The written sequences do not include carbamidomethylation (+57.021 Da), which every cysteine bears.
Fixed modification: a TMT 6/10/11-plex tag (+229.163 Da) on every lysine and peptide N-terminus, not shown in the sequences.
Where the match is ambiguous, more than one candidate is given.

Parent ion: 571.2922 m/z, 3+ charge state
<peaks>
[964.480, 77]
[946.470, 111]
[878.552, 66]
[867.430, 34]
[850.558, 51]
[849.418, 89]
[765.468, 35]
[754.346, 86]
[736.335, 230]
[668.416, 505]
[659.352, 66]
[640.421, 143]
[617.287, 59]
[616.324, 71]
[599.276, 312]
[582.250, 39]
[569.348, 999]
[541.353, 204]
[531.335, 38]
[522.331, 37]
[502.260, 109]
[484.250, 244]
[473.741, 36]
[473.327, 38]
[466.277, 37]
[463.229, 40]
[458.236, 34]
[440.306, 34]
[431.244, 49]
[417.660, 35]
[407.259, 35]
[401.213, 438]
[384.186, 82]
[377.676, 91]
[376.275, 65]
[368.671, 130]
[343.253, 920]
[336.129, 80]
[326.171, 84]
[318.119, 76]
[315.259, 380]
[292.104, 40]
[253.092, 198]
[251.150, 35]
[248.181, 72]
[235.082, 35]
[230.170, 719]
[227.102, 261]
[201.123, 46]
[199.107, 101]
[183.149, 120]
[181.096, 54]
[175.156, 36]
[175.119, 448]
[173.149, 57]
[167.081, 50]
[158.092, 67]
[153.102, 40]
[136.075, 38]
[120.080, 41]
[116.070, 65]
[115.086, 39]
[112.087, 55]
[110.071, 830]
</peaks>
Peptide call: IPEVPLHDT[Phospho]PER
Estimated probability: 0.99
Other contenders: none in contention
Mods: phosphorylation on T9 | Bond coverage: 8 of 11 | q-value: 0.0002 | Source protein: Structure-specific endonuclease subunit EME1 (EME1, Q96AY2) | Residues: 142-153 | Species: Homo sapiens | Measured neutral mass: 1710.855 Da
Interpreted peaks: 110.071 = imm H, 112.087 = imm R-NH3, 158.092 = y1-NH3, 175.119 = y1, 199.107 = int PE-CO, 227.102 = int PE, 230.170 = tag ion, 251.150 = int LH, 253.092 = int HD, 315.259 = a1, 326.171 = int PEV, 343.253 = b1, 368.671 = y6-H3PO4²⁺, 384.186 = y3-NH3, 401.213 = y3, 417.660 = y6²⁺, 440.306 = b2, 463.229 = int PLHD, 473.741 = y8-H3PO4²⁺, 484.250 = y4-H3PO4, 541.353 = a3, 569.348 = b3, 599.276 = y5-H3PO4, 640.421 = a4, 668.416 = b4, 736.335 = y6-H3PO4, 765.468 = b5, 849.418 = y7-H3PO4, 850.558 = a6, 878.552 = b6, 946.470 = y8-H3PO4

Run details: The sample originates from Homo sapiens. Sample conditions: material: biliary tract cancer cells; strain: KKU-100; time: 15 min; extract: Fe(III)-IMAC phosphopeptide enrichment. Proteolysis: trypsin. Instrument = Q Exactive.